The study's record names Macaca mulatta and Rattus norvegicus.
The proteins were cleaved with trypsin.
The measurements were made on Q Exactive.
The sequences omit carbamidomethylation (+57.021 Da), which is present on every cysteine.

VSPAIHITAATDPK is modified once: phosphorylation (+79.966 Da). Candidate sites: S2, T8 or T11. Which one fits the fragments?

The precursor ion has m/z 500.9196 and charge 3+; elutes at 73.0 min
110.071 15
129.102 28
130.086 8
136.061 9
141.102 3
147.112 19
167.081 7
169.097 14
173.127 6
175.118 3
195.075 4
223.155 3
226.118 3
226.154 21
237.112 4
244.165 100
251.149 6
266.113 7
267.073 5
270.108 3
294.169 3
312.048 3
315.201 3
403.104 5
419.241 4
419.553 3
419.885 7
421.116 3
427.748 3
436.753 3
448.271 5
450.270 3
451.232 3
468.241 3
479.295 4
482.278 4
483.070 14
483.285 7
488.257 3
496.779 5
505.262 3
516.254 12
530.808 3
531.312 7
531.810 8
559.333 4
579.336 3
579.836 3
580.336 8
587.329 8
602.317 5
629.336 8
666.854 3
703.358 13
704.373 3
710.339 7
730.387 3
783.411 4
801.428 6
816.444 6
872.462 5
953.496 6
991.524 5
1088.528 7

It sits on S2: VS[+79.9663]PAIHITAATDPK. For y7 at 703.358, y8 at 816.444 and y9 at 953.496, S2 gives a match and placement on T8 gives none. Supporting ion data: y7 at 703.358, y8 at 816.444 and y9 at 953.496. Fit: S2, not T11.

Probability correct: 99%
Fragment matches:
110.07,immonium H
129.10,y1-H2O
130.09,y1-NH3
147.11,y1
169.10,b2-H3PO4
223.16,internal IH-CO
226.15,y2-H2O
244.17,y2
251.15,internal IH
267.07,b2
294.17,b6-H3PO4++
419.24,internal PAIH
436.75,b9-H3PO4++
450.27,b5-H3PO4
587.33,b6-H3PO4
602.32,y6
703.36,y7
816.44,y8
953.50,y9